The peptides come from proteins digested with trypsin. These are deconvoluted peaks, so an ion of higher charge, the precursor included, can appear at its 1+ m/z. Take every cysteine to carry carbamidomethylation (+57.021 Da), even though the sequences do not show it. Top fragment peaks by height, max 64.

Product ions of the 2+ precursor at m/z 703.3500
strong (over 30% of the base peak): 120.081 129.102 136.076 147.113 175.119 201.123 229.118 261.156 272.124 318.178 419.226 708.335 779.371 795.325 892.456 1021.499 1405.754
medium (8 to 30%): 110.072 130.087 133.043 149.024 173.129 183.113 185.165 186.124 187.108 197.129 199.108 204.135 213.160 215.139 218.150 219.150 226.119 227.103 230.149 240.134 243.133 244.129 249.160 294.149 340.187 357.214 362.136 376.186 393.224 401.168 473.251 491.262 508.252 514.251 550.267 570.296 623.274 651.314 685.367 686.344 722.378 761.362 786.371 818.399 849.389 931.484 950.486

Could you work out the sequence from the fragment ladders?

Precursor m/z 703.3500 at 2+ works out to 1404.685 Da neutral mass.

y-ion ladder, read starting at the C-terminus, from H2O plus a proton (19.018):
y1 147.113: +128.095 = K
y2 204.135: +57.022 = G
y3 261.156: +57.021 = G
y4 318.178: +57.022 = G
y5 419.226: +101.048 = T
y6 550.267: +131.041 = M
y7 651.314: +101.047 = T
y8 708.335: +57.021 = G
y9 779.371: +71.036 = A
y10 892.456: +113.085 = L/I
y11 1021.499: +129.043 = E
Gap from the last y ion to MH+: 384.19 = a stretch of undetermined residues

b fragments, read from the N-terminus, starting with one proton (1.007):
b? 272.124: +271.117 = a gap, perhaps D + R
b? 514.251: +242.127 = a gap, perhaps E + L/I, or K + N

Joining the ladders at b 272.124 and y 1021.499: 113.08 = L/I

What the steps support is {271.117}LELAGTMTGGGK; they leave the rest open. Read L as L or I.

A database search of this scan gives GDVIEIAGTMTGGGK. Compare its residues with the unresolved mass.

271.117 Da is GDV, whose residues add up to 271.117.
The peptide's calculated mass is 1404.692 Da.

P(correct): 99%
Ion assignments:
y1 +K 147.113
y2 +G 204.135
y3 +G 261.156
y4 +G 318.178
y5 +T 419.226
y6 +M 550.267
y7 +T 651.314
y8 +G 708.335
y9 +A 779.371
y10 +I 892.456
y11 +E 1021.499
b3 +GDV 272.124
b5 +IE 514.251
y1-H2O 129.102
y1-NH3 130.087
y2-H2O 186.124
y2-NH3 187.108
y9-H2O 761.362
a3 244.129